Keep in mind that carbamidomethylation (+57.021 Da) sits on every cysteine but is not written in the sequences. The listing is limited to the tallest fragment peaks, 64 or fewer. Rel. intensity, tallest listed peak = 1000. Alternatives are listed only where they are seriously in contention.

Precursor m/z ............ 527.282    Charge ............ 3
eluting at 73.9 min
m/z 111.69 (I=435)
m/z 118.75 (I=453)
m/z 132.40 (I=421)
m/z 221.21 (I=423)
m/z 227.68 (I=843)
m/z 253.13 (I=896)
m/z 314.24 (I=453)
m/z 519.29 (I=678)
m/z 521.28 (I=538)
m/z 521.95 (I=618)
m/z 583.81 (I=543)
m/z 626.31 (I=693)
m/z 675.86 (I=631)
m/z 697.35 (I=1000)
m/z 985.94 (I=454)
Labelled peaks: {"y(4)": 626.31, "y(5)": 697.35, "y(8)(2+)": 519.29, "y(9)(2+)": 583.81, "y(11)(2+)": 675.86, "precursor-18(3+)": 521.28}
What it could be:
- QTALENLLAHWQR | 0.90
Mods: none
Molecular formula: C70H110N22O20
Theoretical neutral mass: 1578.8267 Da
Share of listed intensity explained: 45%
Bonds covered: 5 of 12
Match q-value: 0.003
Order not fixed by the main ion series: Q1-T2, A3-L4, N6-L8, H10-R13

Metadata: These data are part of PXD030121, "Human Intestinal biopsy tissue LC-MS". The sample originates from Homo sapiens. Conditions of this sample: material: colon biopsy tissue; clinical group: severe ulcerative colitis; treatment: none (no infliximab history). Proteins were cut into peptides with trypsin. The mass spectrometer used was Orbitrap Exploris 480, with HCD as the fragmentation method.